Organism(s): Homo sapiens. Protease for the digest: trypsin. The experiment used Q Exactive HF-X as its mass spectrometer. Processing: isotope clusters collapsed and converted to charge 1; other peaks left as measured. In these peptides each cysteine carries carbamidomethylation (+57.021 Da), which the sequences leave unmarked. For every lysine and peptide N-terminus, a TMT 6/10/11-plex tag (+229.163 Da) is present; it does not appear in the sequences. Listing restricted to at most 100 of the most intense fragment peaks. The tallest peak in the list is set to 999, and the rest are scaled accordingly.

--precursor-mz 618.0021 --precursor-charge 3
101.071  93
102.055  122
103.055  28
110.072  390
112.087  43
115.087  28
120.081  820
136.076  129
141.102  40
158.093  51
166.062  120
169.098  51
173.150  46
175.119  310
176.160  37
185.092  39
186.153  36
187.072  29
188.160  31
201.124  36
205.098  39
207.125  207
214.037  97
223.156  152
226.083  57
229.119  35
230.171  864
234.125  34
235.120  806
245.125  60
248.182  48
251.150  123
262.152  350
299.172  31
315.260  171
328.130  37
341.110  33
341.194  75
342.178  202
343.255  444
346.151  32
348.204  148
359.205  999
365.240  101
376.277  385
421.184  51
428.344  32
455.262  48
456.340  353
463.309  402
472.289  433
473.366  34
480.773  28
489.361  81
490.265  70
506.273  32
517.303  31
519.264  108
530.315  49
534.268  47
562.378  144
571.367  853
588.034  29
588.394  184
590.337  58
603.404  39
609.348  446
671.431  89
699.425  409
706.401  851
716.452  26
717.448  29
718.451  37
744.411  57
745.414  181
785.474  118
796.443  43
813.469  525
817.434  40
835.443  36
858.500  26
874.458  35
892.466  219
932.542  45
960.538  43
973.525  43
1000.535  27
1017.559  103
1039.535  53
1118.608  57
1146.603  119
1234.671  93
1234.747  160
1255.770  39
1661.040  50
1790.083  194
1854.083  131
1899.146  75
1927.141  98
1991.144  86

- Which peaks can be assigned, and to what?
  y1 at 175.119; y2 at 262.152; y3 at 359.205; y4 at 472.289; y5 at 609.348; y6 at 706.401; y7 at 835.443; y8 at 892.466; y9 at 1039.535; b1 at 343.255; b2 at 456.340; b3 at 571.367; b4 at 699.425; b5 at 813.469; b6 at 960.538; b7 at 1017.559; b8 at 1146.603; y1-17 at 158.093; y2-17 at 245.125; y3-18 at 341.194; y3-17 at 342.178; y4-17 at 455.262; y7-18 at 817.434; y8-18 at 874.458; b5-17 at 796.443; b7-17 at 1000.535; a1 at 315.260; a2 at 428.344; a4 at 671.431; a5 at 785.474; a6 at 932.542; a8 at 1118.608; internal-PS at 185.092; internal-GE at 187.072; internal-LD-28 at 201.124; internal-FG at 205.098; internal-PH-28 at 207.125; internal-HI-28 at 223.156; internal-LD at 229.119; internal-PH at 235.120; internal-HI at 251.150; internal-PHI at 348.204; internal-GEPH at 421.184; Imm-Q at 101.071; Imm-E at 102.055; Imm-H at 110.072; Imm-R-17 at 112.087; Imm-F at 120.081; tag ion at 230.171

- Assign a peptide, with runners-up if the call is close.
  ILDQNFGEPHIPSR
P(correct): 99%
Could also be: none close

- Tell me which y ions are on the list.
  y1, y2, y3, y4, y5, y6, y7, y8 and y9.

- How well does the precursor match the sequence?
  Error in ppm: +0.2 (calculated m/z 618.0020).